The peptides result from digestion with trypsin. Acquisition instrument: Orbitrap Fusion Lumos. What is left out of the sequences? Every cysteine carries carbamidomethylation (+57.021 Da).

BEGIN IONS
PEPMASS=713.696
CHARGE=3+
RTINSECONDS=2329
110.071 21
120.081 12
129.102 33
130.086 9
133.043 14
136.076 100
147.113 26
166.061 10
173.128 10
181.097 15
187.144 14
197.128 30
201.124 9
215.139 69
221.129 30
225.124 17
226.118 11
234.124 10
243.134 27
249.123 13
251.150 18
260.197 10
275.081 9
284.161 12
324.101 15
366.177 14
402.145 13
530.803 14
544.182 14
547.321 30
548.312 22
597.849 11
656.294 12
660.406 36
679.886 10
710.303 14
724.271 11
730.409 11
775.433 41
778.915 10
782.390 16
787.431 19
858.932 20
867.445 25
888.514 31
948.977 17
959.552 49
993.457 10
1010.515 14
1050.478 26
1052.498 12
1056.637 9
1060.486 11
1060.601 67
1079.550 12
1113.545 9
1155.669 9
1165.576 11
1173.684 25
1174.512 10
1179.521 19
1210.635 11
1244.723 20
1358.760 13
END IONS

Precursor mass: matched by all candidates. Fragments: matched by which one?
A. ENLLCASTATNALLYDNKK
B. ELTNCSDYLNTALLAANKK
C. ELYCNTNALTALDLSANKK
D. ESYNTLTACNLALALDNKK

C - ELYCNTNALTALDLSANKK.

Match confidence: near certain
Peak identities: 136.08 -> Imm-Y; 215.14 -> a2; 1060.60 -> y10; 959.55 -> y9; 775.43 -> y7; 660.41 -> y6; 129.10 -> y1-18; 888.51 -> y8; 547.32 -> y5; 243.13 -> b2; 147.11 -> y1; 1173.68 -> y11; 867.45 -> y16(2+); 858.93 -> y16-17(2+); 1244.72 -> y12; 787.43 -> y15(2+); 948.98 -> y17(2+); 225.12 -> b2-18; 324.10 -> internal YC; 530.80 -> y10(2+); 133.04 -> Imm-C(cam); 1358.76 -> y13; 730.41 -> y14(2+); 679.89 -> y13(2+); 173.13 -> internal LS-28; 778.92 -> y15-17(2+); 201.12 -> internal LS; 275.08 -> internal CN; 1155.67 -> y11-18; 130.09 -> y1-17